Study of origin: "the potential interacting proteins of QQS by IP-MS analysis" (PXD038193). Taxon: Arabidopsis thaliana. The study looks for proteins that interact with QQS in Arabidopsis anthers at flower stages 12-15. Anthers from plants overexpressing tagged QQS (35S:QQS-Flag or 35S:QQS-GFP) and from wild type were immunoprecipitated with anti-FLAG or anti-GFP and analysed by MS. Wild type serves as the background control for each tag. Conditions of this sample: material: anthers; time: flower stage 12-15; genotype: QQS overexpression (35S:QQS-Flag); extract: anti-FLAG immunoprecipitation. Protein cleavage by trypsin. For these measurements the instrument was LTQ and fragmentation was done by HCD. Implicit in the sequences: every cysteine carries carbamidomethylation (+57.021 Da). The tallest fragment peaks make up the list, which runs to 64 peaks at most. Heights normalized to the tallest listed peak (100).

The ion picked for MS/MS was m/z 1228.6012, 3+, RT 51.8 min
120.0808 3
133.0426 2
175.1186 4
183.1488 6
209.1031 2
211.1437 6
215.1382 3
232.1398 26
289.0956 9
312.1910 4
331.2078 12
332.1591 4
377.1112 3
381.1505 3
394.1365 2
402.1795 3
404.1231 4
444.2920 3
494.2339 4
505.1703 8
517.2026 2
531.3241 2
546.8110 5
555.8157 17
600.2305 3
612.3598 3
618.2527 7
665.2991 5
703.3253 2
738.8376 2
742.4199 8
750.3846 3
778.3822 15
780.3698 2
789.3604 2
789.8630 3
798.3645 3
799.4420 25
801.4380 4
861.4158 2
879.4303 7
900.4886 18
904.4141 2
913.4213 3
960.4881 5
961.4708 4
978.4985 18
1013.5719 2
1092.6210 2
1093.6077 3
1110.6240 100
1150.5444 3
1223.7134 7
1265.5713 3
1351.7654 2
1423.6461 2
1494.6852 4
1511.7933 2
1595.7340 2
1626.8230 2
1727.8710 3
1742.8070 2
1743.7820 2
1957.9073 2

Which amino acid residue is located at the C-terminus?
Residue: arginine (R).

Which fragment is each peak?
{"y1 +R": 175.1186, "y2 +G": 232.1398, "y3 +V": 331.2078, "y4 +I": 444.2920, "y5 +S": 531.3241, "y7 +PN": 742.4199, "y8 +G": 799.4420, "y9 +T": 900.4886, "y10 +L": 1013.5719, "y11 +P": 1110.6240, "y11^2+": 555.8157, "y12 +I": 1223.7134, "y12^2+": 612.3598, "y13 +Q": 1351.7654, "y14 +C": 1511.7933, "y15 +D": 1626.8230, "y16 +T": 1727.8710, "b2 +HA": 209.1031, "b4 +GD": 381.1505, "b5 +L": 494.2339, "b7 +GN": 665.2991, "b8 +I": 778.3822, "b9 +T": 879.4303, "b10 +V": 978.4985, "b12 +GD": 1150.5444, "b13 +D": 1265.5713, "b15 +GT": 1423.6461, "b16 +A": 1494.6852, "b17 +T": 1595.7340, "b17^2+": 798.3645, "b18 +F": 1742.8070, "y11-18": 1092.6210, "y11-17": 1093.6077, "y11-18^2+": 546.8110, "b9-18": 861.4158, "b10-18": 960.4881, "b10-17": 961.4708, "b15-18^2+": 703.3253, "b16-18^2+": 738.8376, "b17-18^2+": 789.3604, "b19-18^2+": 913.4213, "a8": 750.3846, "int IP-28": 183.1488, "int IP": 211.1437, "int IT": 215.1382, "int CQ": 289.0956, "int PLT": 312.1910, "int TDC": 377.1112, "int CQI": 402.1795, "int DCQ": 404.1231, "int TDCQ": 505.1703, "int DCQI": 517.2026, "immonium F": 120.0808, "immonium C(cam)": 133.0426, "b17-18^2+ iso1": 789.8630}

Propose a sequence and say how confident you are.
HAGDLGNITVGDDGTATFTITDCQIPLTGPNSIVGR - 0.99

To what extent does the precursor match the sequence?
Referenced to the computed m/z of 1228.6038, the error is -2.2 ppm.

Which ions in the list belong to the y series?
y1, y2, y3, y4, y5, y7, y8, y9, y10, y11, y12, y13, y14, y15 and y16.

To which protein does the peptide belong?
Superoxide dismutase [Cu-Zn] 1 (CSD1, P24704), residues 79 to 114.

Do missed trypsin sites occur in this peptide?
None present.